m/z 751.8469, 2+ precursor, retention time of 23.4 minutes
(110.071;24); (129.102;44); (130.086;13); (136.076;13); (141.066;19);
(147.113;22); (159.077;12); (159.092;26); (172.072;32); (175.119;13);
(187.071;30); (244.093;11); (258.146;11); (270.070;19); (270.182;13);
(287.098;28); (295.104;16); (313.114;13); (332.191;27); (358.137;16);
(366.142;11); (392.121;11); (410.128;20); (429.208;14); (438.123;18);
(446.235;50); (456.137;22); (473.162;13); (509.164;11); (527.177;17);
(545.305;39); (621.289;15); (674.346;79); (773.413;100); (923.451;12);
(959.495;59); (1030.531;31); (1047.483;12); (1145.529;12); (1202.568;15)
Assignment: not identified

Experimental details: The proteins had been digested by trypsin. MS instrument: Q Exactive.